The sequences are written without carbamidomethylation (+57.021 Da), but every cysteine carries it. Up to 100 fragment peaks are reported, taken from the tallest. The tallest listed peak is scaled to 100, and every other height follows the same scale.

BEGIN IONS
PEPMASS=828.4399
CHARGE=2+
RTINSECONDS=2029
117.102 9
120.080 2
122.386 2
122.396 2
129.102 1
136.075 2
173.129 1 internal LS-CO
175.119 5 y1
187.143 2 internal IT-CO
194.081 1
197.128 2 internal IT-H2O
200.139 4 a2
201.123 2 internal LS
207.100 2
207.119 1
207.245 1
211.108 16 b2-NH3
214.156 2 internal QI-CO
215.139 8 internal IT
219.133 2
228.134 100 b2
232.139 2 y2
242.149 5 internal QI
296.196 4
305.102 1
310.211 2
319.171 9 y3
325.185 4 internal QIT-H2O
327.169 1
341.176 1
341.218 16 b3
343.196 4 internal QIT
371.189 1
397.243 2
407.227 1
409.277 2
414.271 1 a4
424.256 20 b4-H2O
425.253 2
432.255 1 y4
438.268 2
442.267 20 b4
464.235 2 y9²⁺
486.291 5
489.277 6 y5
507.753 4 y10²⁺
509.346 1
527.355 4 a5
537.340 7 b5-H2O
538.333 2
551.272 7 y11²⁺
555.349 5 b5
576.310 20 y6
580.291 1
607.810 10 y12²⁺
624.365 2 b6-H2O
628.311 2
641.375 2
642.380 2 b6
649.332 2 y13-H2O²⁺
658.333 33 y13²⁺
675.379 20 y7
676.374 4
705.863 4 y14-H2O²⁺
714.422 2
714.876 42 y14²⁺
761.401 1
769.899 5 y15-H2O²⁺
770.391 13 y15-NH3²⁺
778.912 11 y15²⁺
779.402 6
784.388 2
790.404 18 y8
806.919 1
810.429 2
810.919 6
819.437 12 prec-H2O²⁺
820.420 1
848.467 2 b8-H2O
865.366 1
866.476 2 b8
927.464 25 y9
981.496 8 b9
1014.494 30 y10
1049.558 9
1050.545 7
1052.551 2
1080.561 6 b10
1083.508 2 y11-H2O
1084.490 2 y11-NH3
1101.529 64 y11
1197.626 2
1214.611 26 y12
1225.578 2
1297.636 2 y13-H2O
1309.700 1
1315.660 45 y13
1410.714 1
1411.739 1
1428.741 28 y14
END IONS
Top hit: VQITLSSHDVSGLSGR [0.99]
Elemental formula: C69H118N22O25 | Calculated mass: 1654.8638 Da | Error: +0.8 ppm | Matched intensity: 86% | Backbone bonds with an ion: 15 of 15 | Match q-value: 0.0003 | Source protein: 4a-hydroxytetrahydrobiopterin dehydratase (PSYICH_LOCUS11305, A0A9P0D1Y1) | Location: 129-144 | Neutral mass: 1654.865 Da

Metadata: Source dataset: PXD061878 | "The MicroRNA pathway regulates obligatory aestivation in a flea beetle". The sample originates from Psylliodes chrysocephalus. The sample: material: whole body, adult females (pool of 4). Digestion enzyme: trypsin. The mass spectrometer used was Q Exactive, with HCD as the fragmentation method.